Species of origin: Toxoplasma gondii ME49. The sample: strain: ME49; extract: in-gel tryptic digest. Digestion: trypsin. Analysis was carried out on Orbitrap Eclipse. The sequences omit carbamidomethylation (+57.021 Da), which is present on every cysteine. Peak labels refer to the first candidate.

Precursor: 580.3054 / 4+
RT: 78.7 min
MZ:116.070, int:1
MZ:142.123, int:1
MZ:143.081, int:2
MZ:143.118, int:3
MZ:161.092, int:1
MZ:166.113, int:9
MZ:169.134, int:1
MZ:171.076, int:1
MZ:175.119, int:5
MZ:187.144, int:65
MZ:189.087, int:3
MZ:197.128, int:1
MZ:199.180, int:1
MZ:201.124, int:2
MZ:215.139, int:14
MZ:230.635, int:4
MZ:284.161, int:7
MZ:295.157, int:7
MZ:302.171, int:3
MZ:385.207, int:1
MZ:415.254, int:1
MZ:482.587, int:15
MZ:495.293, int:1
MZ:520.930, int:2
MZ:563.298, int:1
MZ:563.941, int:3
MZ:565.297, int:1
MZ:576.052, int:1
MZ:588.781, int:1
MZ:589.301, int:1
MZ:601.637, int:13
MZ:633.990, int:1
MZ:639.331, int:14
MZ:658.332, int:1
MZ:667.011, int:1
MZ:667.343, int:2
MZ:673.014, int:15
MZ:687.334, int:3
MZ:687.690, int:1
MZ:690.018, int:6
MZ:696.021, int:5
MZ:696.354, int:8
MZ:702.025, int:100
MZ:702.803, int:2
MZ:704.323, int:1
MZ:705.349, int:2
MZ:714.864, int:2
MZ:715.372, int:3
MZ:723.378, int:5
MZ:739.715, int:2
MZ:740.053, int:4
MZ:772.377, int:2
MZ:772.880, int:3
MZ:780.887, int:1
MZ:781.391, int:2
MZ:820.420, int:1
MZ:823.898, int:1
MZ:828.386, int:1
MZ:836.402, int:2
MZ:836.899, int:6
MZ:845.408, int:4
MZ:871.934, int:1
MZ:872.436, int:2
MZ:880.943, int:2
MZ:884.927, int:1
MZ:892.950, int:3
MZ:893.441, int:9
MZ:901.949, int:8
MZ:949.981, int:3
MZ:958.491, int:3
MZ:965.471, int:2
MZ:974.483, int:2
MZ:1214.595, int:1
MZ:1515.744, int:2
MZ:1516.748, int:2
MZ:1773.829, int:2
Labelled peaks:
- y18(3+), 702.025
- a2, 187.144
- y12(3+), 482.587
- y17(3+), 673.014
- y16(3+), 639.331
- b2, 215.139
- y15(3+), 601.637
- y2(2+), 166.113
- y15-NH3(2+), 893.441
- y15(2+), 901.949
- y4(2+), 295.157
- b3-H2O, 284.161
- y14-NH3(2+), 836.899
- y1, 175.119
- y12(2+), 723.378
- y14(2+), 845.408
- y19(3+) 13C, 740.053
- y3(2+), 230.635
- y14(3+), 563.941
- y16-NH3(2+), 949.981
- y13-NH3(2+) 13C, 772.880
- b3, 302.171
- y15-H2O(2+), 892.950
- int ST, 189.087
- b19(3+), 715.372
- y16(2+), 958.491
- y12-NH3(2+), 714.864
- y13(3+), 520.930
- y19(3+), 739.715
- y13-NH3(2+), 772.377
- int LS, 201.124
- y14-H2O(2+), 836.402
- y13(2+) 13C, 781.391
- y13(2+), 780.887
- y4, 589.301
- y10(2+), 588.781
- b4-H2O, 385.207
- int ST-CO, 161.092
- parent-NH3(4+), 576.052
- b2-H2O, 197.128
- int ST-H2O, 171.076
- y5, 704.323
- int LSTI, 415.254
Matches: {"TLSTILEDLRGNSTLDEERR": "secure"}
PTMs: none
Formula: C95H164N30O37
Precursor mass error: +2.2 ppm
Matched intensity: 84%
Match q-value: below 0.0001
Source protein: Microtubule-binding protein (TGME49_249990, A0A125YQ73)
Residues whose order the peaks leave open: L9-R10, G11-L15